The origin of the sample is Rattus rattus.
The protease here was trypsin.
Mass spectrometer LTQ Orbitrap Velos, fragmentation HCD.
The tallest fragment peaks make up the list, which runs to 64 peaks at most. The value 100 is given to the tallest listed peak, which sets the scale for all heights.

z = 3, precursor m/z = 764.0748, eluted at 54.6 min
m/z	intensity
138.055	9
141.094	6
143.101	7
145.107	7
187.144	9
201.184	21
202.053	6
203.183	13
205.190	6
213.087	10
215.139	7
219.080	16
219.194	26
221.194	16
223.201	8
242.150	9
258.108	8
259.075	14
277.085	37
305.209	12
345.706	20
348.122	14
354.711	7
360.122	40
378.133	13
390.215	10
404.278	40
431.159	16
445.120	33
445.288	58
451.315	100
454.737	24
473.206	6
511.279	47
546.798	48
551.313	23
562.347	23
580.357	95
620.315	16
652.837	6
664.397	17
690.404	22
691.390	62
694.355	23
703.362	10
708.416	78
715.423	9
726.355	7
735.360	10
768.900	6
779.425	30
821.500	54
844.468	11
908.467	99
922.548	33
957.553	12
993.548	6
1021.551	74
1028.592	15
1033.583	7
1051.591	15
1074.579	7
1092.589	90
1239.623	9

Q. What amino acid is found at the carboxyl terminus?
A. That is lysine (K).

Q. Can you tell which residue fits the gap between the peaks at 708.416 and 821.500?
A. The gap equals 113.084 and corresponds to leucine or isoleucine (L/I), which has a residue mass of 113.084.

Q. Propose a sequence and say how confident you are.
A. [iTRAQ8plex]-VM[Oxidation]LDELAM[Oxidation]ETLQEK[iTRAQ8plex] [high]

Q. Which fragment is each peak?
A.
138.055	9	none
141.094	6	none
143.101	7	none
145.107	7	none
187.144	9	TL-CO internal
201.184	21	none
202.053	6	none
203.183	13	none
205.190	6	none
213.087	10	none
215.139	7	TL internal
219.080	16	AM[Oxidation] internal
219.194	26	none
221.194	16	none
223.201	8	none
242.150	9	LQ internal
258.108	8	QE internal
259.075	14	M[Oxidation]E-H2O internal
277.085	37	M[Oxidation]E internal
305.209	12	whole tag
345.706	20	y(3)-H2O²⁺
348.122	14	AM[Oxidation]E internal
354.711	7	y(3)²⁺
360.122	40	M[Oxidation]ET-H2O internal
378.133	13	M[Oxidation]ET internal
390.215	10	none
404.278	40	b(1)
431.159	16	none
445.120	33	none
445.288	58	none
451.315	100	y(1)
454.737	24	none
473.206	6	none
511.279	47	none
546.798	48	none
551.313	23	b(2)
562.347	23	y(2)-H2O
580.357	95	y(2)
620.315	16	none
652.837	6	none
664.397	17	b(3)
690.404	22	y(3)-H2O
691.390	62	y(3)-NH3
694.355	23	none
703.362	10	none
708.416	78	y(3)
715.423	9	b(4)-CH4SO
726.355	7	none
735.360	10	none
768.900	6	none
779.425	30	b(4)
821.500	54	y(4)
844.468	11	b(5)-CH4SO
908.467	99	b(5)
922.548	33	y(5)
957.553	12	b(6)-CH4SO
993.548	6	a(6)
1021.551	74	b(6)
1028.592	15	b(7)-CH4SO
1033.583	7	y(6)-H2O
1051.591	15	y(6)
1074.579	7	b(7)-H2O
1092.589	90	b(7)
1239.623	9	b(8)